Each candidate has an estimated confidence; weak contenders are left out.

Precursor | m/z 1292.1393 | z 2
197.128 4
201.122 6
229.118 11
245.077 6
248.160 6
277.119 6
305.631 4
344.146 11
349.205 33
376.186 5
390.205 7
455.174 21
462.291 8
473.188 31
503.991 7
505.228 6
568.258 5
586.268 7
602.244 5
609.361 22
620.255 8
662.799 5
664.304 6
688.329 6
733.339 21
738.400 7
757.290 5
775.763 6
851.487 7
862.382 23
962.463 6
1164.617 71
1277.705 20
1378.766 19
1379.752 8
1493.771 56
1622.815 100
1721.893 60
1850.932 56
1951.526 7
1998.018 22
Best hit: EDIDLFEVEDTIGQQLEFLTTK (firm)
Modifications: none
Theoretical neutral mass: 2582.2639 Da
Error: +0.0 ppm
Share of listed intensity explained: 88%
Bond coverage: 16 of 21
Protein: Interferon-induced protein with tetratricopeptide repeats 5 (IFIT5, Q13325)
Location: 27-48
Ion assignments: y2 (248.160), y3 (349.205), y4 (462.291), y5 (609.361), y6 (738.400), y7 (851.487), y10 (1164.617), y11 (1277.705), y12 (1378.766), y13 (1493.771), y14 (1622.815), y15 (1721.893), y16 (1850.932), y17 (1998.018), b2 (245.077), b4 (473.188), b5 (586.268), b6 (733.339), b7 (862.382), b4-H2O (455.174), b5-H2O (568.258), int. DI-CO (201.122), int. DI (229.118), int. FE (277.119), int. DID (344.146), int. DLF (376.186), int. DLFE (505.228)

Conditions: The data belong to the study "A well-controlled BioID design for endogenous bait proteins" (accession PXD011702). The sample was prepared from Homo sapiens. Recorded for this sample: strain: HCT116; material: cells; treatment: doxorubicin and biotin; dose: doxorubicin 1 µM; biotin 50 µM; time: 24 h; medium: McCoy's 5A with dialyzed FBS; extract: streptavidin enrichment of biotinylated proteins. Protease: trypsin. Acquisition instrument: Q Exactive. The peak lists were processed by MaxQuant, which moves fragments of known charge to their 1+ m/z.